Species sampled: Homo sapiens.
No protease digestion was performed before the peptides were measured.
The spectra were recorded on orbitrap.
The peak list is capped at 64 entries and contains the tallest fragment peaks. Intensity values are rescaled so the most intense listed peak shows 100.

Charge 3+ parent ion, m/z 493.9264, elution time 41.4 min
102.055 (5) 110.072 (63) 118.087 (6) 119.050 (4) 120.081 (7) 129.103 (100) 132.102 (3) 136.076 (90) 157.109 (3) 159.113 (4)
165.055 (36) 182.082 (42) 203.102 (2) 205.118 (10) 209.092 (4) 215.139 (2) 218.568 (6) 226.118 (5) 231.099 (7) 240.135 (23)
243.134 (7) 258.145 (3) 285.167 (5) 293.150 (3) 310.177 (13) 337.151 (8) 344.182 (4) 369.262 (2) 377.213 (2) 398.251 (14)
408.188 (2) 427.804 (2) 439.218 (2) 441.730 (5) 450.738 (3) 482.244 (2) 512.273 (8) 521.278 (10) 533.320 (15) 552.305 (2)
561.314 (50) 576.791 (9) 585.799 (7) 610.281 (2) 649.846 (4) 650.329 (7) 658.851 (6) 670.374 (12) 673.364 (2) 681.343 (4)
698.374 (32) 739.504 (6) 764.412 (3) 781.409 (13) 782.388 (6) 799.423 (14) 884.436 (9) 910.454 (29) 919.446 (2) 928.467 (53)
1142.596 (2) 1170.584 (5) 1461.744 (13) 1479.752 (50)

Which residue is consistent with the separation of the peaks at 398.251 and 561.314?
gap=163.063; residue=tyrosine (Y); residue mass=163.063

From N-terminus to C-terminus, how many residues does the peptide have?
Length: 11 residues.

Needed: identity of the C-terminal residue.
The residue is tyrosine (Y).

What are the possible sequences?
RQIYHTELEKY [secure, 99%]

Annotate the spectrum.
{"imm E": 102.055, "imm H": 110.072, "imm Y": 136.076, "y1": 182.082, "TE-28 internal": 203.102, "EL-28 internal": 215.139, "TE internal": 231.099, "EK-18 internal": 240.135, "EL internal": 243.134, "EK internal": 258.145, "b2": 285.167, "y2-17": 293.150, "y2": 310.177, "TEL internal": 344.182, "b3": 398.251, "y3": 439.218, "b8-18^2+": 512.273, "b8^2+": 521.278, "a4": 533.320, "y4": 552.305, "b4": 561.314, "b9-18^2+": 576.791, "b9^2+": 585.799, "b10^2+": 649.846, "a5": 670.374, "y5": 681.343, "b5": 698.374, "b6-18": 781.409, "y6": 782.388, "b6": 799.423, "b7-18": 910.454, "y7": 919.446, "b7": 928.467, "a9": 1142.596, "b9": 1170.584, "precursor": 1479.752}

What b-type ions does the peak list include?
b2, b3, b4, b5, b6, b7, b8, b9 and b10.

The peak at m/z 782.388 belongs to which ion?
m/z 782.388 represents y6, namely the last 6 residues (TELEKY), charge 1+.